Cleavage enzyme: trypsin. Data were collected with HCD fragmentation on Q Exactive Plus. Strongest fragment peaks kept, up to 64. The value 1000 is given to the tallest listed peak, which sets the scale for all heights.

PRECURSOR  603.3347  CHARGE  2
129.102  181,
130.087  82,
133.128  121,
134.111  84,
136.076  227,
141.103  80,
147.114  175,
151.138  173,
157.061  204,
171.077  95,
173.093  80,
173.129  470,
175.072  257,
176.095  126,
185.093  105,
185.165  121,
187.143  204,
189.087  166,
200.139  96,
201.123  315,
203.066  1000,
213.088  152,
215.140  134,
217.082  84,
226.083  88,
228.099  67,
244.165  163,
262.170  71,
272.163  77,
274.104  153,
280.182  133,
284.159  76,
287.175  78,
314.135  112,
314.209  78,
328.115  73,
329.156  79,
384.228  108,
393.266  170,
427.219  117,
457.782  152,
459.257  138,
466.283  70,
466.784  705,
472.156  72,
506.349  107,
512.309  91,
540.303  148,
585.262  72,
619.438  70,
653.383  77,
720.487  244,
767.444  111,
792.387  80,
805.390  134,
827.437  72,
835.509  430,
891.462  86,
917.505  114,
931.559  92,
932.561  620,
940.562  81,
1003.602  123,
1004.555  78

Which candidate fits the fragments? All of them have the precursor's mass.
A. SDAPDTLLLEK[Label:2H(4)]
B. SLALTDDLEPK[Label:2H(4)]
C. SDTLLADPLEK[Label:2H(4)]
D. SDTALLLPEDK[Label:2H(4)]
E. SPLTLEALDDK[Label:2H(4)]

A, that is, SDAPDTLLLEK[Label:2H(4)]. Match counts for b and y ions: 12 for A, 3 for B, 5 for C, 3 for D and 3 for E.

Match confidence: very high, 99%
Peak identities: 203.07 b2 | 466.78 y8++ | 932.56 y8 | 835.51 y7 | 175.07 a2 | 720.49 y6 | 187.14 internal TL-CO | 151.14 y1 | 393.27 y3 | 189.09 internal DT-CO | 274.10 b3 | 213.09 internal PD | 457.78 y8-H2O++ | 540.30 internal PDTLL | 215.14 internal TL | 280.18 y2 | 1003.60 y9 | 133.13 y1-H2O | 427.22 internal PDTL | 314.14 internal PDT | 506.35 y4 | 185.09 internal PD-CO | 217.08 internal DT | 134.11 y1-NH3 | 262.17 y2-H2O | 619.44 y5